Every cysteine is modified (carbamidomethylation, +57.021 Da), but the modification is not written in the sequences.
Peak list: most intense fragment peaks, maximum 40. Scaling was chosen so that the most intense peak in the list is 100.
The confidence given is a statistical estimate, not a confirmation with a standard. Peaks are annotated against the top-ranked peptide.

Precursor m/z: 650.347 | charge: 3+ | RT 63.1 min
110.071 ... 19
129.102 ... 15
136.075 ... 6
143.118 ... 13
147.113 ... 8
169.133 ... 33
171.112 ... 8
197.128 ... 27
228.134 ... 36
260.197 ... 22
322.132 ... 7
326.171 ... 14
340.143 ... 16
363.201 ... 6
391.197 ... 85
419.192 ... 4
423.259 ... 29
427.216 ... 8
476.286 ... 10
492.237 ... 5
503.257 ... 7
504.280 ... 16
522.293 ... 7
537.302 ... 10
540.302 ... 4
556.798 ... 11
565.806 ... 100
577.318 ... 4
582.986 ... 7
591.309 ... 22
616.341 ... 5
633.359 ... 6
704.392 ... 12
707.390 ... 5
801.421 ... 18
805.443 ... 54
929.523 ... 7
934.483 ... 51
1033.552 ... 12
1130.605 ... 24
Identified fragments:
503.257 → y5
616.341 → y6
801.421 → y8
929.523 → y9
707.390 → y13++
805.443 → y15++
537.302 → y15+++
582.986 → y16+++
340.143 → b3
577.318 → y11-H2O++
322.132 → b3-H2O
1130.605 → b10-H2O
565.806 → b10-H2O++
110.071 → H immonium
ID: AMHPVLEELKGQIGEAAR (90%)
Mods: none
Chemical formula: C84H141N25O26S
Monoisotopic mass: 1948.0200 Da
Bond coverage: 7 of 17
Observed mass: 1948.019 Da
Probable co-eluting peptide: AVPVETIVETSR (2+), giving b2 171.112, y3 363.201, y4 492.237, y5 591.309, y6 704.392, y8 934.483, y9 1033.552

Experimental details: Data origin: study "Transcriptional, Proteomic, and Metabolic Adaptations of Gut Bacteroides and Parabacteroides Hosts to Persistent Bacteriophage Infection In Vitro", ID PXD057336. Protease: trypsin. The instrument was Orbitrap Exploris 480, and the fragmentation method was HCD.